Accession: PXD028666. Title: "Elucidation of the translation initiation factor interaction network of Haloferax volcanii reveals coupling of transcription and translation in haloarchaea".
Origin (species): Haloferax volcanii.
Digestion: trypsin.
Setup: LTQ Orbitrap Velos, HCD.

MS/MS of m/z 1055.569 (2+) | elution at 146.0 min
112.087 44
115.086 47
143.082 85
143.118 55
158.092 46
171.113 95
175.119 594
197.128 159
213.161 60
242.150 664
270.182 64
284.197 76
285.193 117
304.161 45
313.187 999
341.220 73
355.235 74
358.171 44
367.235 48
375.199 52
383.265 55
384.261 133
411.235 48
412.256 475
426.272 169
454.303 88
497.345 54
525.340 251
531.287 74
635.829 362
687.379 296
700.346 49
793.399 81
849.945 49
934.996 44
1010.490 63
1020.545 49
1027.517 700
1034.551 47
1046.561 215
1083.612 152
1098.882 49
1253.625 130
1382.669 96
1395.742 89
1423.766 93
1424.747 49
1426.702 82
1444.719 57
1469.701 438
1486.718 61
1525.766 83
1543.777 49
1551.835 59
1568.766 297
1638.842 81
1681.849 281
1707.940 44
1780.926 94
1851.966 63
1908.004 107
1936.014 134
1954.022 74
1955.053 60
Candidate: AAVAVLVSESRPGGEGVGVAER
Conf.: almost certain, 99%
Formula: C89H152N28O31
Monoisotopic mass: 2109.1178 Da
Intensity explained: 83%
Measured neutral mass: 2109.123 Da
Cleavage: one end was not made by the enzyme
Fragment matches: b4 = 313.187; y11 = 1027.517; b3 = 242.150; y1 = 175.119; b5 = 412.256; y15-NH3 = 1469.701; y13^2 = 635.829; y16-NH3 = 1568.766; y7 = 687.379; y17-NH3 = 1681.849; b6 = 525.340; prec-H2O^2 = 1046.561; b11 = 1083.612; b21 = 1936.014; a5 = 384.261; y13-NH3 = 1253.625; a4 = 285.193; y14-NH3 = 1382.669; internal-AV = 171.113; y18-NH3 = 1780.926; b15 = 1423.766; b2 = 143.082; y16^2 = 793.399; internal-AVL = 284.197; y5 = 531.287; internal-AVAV = 341.220; internal-VAV = 270.182; y19-NH3 = 1851.966; y11-NH3 = 1010.490; y15 = 1486.718; internal-VL = 213.161; internal-VAVL = 383.265; internal-AV-CO = 143.118; a6 = 497.345; y3 = 375.199; y14^2 = 700.346; y17^2 = 849.945; a2 = 115.086; y1-NH3 = 158.092; y2 = 304.161; y3-NH3 = 358.171; immonium R-NH3 = 112.087; y19^2 = 934.996